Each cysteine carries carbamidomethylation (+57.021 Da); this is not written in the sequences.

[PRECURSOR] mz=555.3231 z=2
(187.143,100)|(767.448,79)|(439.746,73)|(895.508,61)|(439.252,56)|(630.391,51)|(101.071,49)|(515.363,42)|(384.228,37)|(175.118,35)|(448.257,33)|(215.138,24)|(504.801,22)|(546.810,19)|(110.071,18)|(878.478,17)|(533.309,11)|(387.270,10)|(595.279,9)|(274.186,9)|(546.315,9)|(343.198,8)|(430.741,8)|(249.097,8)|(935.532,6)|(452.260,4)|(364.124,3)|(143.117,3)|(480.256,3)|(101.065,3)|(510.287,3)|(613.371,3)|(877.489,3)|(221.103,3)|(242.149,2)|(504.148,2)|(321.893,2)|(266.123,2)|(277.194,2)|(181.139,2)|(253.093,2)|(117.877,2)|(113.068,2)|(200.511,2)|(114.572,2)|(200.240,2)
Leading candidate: TLQHDKLVR (prob. 99%)
Molecular formula: C48H84N16O14; Mass error: -3.3 ppm; Matched intensity: 93%; Taxon: Homo sapiens; Precursor neutral mass: 1108.632 Da; Residues whose order the peaks leave open: none
Labelled peaks:
101.071 → immonium Q
110.071 → immonium H
175.118 → y1
187.143 → a2
215.138 → b2
242.149 → int(LQ)
253.093 → int(HD)
266.123 → int(QH)
274.186 → y2
343.198 → b3
384.228 → y6^2+
387.270 → y3
439.252 → y7-H2O^2+
439.746 → y7-NH3^2+
448.257 → y7^2+
452.260 → a4
480.256 → b4
504.801 → y8^2+
515.363 → y4
546.315 → precursor-H2O^2+
546.810 → precursor-NH3^2+
595.279 → b5
630.391 → y5
767.448 → y6
877.489 → y7-H2O
878.478 → y7-NH3
895.508 → y7
935.532 → b8

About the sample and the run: Derived from Homo sapiens. Recorded for this sample: extract: whole proteome; method: triplex SILAC (light/medium/heavy), basic reversed-phase fractionation, Q Exactive; silac mix: light lenalidomide 1 uM, medium lenalidomide 10 uM, heavy DMSO; fraction: 19. Protein digestion was performed with trypsin. Fragmentation technique: HCD.